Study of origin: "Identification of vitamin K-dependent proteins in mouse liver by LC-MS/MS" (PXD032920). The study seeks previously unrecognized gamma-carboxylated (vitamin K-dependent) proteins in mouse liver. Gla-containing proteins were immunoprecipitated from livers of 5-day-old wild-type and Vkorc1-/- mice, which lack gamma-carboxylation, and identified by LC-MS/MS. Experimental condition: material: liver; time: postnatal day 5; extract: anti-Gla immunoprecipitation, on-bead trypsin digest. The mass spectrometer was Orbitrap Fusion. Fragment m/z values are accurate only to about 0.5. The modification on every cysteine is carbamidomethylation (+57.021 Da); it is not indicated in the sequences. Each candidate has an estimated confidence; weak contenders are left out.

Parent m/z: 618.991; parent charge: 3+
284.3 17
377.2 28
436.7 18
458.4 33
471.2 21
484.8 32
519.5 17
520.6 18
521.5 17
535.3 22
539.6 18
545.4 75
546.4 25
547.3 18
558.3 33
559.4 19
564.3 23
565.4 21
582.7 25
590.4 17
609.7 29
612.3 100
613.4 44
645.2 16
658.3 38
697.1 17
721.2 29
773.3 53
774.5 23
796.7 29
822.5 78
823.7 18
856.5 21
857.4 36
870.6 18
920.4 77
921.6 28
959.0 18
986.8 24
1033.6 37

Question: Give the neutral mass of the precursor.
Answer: It is 1853.951 Da, since (m/z − 1.00728) × 3 gives that value.

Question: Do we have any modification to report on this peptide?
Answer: Yes, the peptide bears oxidation on M9.

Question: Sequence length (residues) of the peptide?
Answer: It has 15 residues.

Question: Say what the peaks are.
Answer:
y3: 458.4
y4: 545.4
y5: 658.3
y6: 773.3
y7: 920.4
y8: 1033.6
b5: 612.3
b7: 822.5
b10-18^2: 590.4
y4 iso1: 546.4
b5 iso1: 613.4
b7 iso1: 823.7
y7 iso1: 921.6

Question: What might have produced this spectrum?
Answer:
1. TPWVQPLLM[Oxidation]DLSPWR (99%)